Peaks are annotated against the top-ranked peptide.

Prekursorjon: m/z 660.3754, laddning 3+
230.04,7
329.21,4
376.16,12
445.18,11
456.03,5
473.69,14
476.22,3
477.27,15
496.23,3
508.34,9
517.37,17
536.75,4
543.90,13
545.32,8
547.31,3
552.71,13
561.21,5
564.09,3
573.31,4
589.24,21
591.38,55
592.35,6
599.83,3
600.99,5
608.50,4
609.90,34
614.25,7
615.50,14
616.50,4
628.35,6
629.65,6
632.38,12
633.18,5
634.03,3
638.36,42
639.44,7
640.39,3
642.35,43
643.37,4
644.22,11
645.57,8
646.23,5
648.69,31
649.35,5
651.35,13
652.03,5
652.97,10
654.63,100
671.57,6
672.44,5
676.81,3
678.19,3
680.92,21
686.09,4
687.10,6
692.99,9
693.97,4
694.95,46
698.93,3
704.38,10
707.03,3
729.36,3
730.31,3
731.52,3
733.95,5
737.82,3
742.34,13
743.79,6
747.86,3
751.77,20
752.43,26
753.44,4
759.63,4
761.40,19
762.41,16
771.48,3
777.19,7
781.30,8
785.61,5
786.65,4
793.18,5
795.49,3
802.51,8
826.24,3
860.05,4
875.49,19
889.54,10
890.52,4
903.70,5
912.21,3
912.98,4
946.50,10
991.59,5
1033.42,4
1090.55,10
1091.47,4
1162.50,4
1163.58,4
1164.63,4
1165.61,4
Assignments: 376.16: y1, 477.27: y2, 591.38: y3, 704.38: y4, 761.40: y5, 875.49: y6, 1090.55: y9, 614.25: y10++, 329.21: b1, 476.22: b2, 589.24: b3, 889.54: b5, 445.18: b5++, 552.71: b8++, 609.90: b9++, 638.36: b10++, 694.95: b11++, 751.77: b12++, 802.51: b13++, 573.31: y3-H2O, 543.90: b8-H2O++, 473.69: y7++ or b6++, 508.34: b7-H2O++ or y8-H2O++, 517.37: y8++ or b7++, 752.43: b4 or y12++, 946.50: b6 or y7, 654.63: prec-H2O+++, 592.35: y3 isotope, 890.52: b5 isotope, 1091.47: y9 isotope
Peptide call: (+229.16)-VFIYHGSANGINTK(+229.16)
Match probability: 0.99
Modifications: a TMT 6/10/11-plex tag on the N-terminus and a TMT 6/10/11-plex tag on K14
Formula: C85[13C]8H145N21[15N]2O24
Share of listed intensity explained: 55%
Bonds covered: 11 of 13
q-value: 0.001

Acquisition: The sample originates from Homo sapiens. Cleaved with trypsin. How were the spectra acquired? On Orbitrap Fusion, using CID. Fragment tolerance: 0.5 m/z.